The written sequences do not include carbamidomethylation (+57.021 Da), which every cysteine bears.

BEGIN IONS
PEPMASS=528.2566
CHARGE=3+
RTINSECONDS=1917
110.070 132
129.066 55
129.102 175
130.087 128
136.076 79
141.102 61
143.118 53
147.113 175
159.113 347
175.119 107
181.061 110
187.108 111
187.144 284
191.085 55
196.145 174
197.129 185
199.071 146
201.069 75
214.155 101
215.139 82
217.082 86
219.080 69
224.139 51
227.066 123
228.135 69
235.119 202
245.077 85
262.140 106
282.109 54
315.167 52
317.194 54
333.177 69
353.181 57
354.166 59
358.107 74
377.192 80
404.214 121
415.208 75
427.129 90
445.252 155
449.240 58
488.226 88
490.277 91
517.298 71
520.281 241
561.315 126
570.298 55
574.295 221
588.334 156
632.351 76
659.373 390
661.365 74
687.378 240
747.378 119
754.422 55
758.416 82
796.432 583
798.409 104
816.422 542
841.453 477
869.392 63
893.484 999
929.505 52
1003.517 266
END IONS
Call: EDMSVQPHAALAADK
ID confidence: 99%
Close rivals: none
Modified residues: none; Molecular formula: C66H107N19O24S; Calculated mass: 1581.7457 Da; Error: +1.4 ppm; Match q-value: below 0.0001; Neutral mass: 1581.748 Da; Order not shown by the fragments: E1-D2, M3-Q6
Ion assignments:
y1	147.113
y2	262.140
y3	333.177
y4	404.214
y5	517.298
y6	588.334
y7	659.373
y8	796.432
y9	893.484
b2	245.077
y1-18	129.102
y1-17	130.087
y3-18	315.167
b2-18	227.066
b3-18	358.107
a2	217.082
int PHAA	377.192
int PHAAL	490.277
int PHAALA	561.315
immonium H	110.070

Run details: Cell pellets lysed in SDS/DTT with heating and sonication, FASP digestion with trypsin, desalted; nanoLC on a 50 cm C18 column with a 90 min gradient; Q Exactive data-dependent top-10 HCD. Experimental condition: organism: Treponema phagedenis; material: cell pellet. Digested with trypsin. The measurements were made on Q Exactive.